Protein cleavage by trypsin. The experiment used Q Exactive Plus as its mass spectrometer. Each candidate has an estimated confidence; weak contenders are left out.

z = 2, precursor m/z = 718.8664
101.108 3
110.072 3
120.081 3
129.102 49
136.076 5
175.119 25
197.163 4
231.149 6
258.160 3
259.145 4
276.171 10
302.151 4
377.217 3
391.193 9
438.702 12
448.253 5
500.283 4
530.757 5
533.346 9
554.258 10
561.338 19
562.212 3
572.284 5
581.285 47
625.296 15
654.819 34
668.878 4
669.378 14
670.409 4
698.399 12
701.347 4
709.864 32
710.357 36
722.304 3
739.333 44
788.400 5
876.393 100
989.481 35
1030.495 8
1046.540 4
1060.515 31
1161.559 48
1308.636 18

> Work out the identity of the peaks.
y1 +R: 175.119
y3 +SE: 391.193
y4 +Y: 554.258
y5 +A: 625.296
y6 +N: 739.333
y7 +H: 876.393
y7 2+: 438.702
y8 +L: 989.481
y9 +A: 1060.515
y9 2+: 530.757
y10 +T: 1161.559
y10 2+: 581.285
y11 +F: 1308.636
y11 2+: 654.819
b2 +KF: 276.171
b3 +T: 377.217
b4 +A: 448.253
b5 +L: 561.338
b6 +H: 698.399
b9 +NAY: 1046.540
y6-NH3: 722.304
y10-H2O 2+: 572.284
b2-H2O: 258.160
b2-NH3: 259.145
a1: 101.108
a5: 533.346
p-H2O 2+: 709.864
p-NH3 2+: 710.357
imm. H: 110.072
imm. F: 120.081
imm. Y: 136.076

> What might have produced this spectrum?
KFTALHNAYSER (high)

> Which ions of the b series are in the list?
b2, b3, b4, b5, b6 and b9.

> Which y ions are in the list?
y1, y3, y4, y5, y6, y7, y8, y9, y10 and y11.

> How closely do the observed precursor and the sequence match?
The calculated m/z is 718.8677, so the error is -1.8 ppm.

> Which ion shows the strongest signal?
m/z 876.393: y7, the last 7 residues (HNAYSER), charge 1+.